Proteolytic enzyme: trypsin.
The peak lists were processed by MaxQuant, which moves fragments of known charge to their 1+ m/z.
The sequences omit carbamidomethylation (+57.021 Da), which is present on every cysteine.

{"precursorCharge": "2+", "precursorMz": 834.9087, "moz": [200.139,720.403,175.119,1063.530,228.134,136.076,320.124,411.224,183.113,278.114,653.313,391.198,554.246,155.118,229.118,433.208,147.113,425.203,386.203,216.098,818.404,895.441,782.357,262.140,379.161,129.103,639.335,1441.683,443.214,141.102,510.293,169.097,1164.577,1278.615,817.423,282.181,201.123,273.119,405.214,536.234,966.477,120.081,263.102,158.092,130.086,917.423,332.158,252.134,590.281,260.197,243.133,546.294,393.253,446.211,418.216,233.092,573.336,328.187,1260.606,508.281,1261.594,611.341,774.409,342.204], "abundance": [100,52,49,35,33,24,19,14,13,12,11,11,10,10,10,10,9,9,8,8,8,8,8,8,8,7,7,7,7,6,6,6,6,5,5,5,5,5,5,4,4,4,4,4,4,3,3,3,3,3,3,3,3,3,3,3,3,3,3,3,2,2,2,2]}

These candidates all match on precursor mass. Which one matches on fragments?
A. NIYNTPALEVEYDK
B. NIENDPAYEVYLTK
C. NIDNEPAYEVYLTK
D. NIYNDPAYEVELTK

Selected: A, NIYNTPALEVEYDK. Series b and y, matched ions: 14 for A, 3 for B, 3 for C and 6 for D.

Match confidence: 0.99
Annotated peaks: 129.103 (y1-H2O); 130.086 (y1-NH3); 136.076 (imm. Y); 141.102 (internal-PA-CO); 147.113 (y1); 169.097 (internal-PA); 200.139 (a2); 201.123 (internal-EV-CO); 216.098 (internal-NT); 228.134 (b2); 229.118 (internal-EV); 243.133 (internal-LE); 262.140 (y2); 278.114 (internal-YN); 282.181 (internal-PAL); 342.204 (internal-LEV); 379.161 (internal-YNT); 391.198 (b3); 411.224 (internal-PALE); 425.203 (y3); 510.293 (internal-PALEV); 536.234 (y4-H2O); 554.246 (y4); 639.335 (internal-PALEVE); 653.313 (y5); 782.357 (y6); 895.441 (y7); 966.477 (y8); 1063.530 (y9); 1164.577 (y10); 1260.606 (y11-H2O); 1261.594 (y11-NH3); 1278.615 (y11); 1441.683 (y12)